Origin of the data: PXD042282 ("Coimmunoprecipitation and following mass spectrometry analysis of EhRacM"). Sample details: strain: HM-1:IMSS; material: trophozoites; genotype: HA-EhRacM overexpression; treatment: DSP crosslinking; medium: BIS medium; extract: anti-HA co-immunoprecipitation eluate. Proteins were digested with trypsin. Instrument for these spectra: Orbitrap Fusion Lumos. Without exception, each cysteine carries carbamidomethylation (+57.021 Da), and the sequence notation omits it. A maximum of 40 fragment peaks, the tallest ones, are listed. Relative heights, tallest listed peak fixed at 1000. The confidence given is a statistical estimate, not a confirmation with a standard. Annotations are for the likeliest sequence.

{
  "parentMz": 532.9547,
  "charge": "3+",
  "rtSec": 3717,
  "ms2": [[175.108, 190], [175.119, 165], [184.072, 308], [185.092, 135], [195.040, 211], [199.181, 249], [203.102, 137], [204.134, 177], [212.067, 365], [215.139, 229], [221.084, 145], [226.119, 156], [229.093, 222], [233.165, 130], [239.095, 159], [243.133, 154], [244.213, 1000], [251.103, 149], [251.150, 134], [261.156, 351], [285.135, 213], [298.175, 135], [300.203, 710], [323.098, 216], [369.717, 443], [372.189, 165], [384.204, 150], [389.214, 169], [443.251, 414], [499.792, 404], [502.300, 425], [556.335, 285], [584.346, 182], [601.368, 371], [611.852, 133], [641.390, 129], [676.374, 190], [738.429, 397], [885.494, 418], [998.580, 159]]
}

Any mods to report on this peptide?
No, none to report.

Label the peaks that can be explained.
261.156 (y2 +NK), 389.214 (y3 +Q), 502.300 (y4 +I), 601.368 (y5 +V), 738.429 (y6 +H), 369.717 (y6++), 885.494 (y7 +F), 443.251 (y7++), 998.580 (y8 +I), 499.792 (y8++), 556.335 (y9++ +L), 229.093 (b2 +NN), 372.189 (y3-NH3), 584.346 (y5-NH3), 611.852 (y10-H2O++), 676.374 (y11-NH3++), 212.067 (b2-NH3), 215.139 (EL-CO internal), 243.133 (EL internal), 285.135 (FH internal), 384.204 (FHV internal)

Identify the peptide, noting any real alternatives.
NNQELIFHVIQNK (99%)

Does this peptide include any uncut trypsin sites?
No site was missed.

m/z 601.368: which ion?
The ion observed at m/z 601.368 is y5. It represents the last 5 residues (VIQNK), charge 1+.

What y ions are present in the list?
y2, y3, y4, y5, y6, y7, y8 and y9.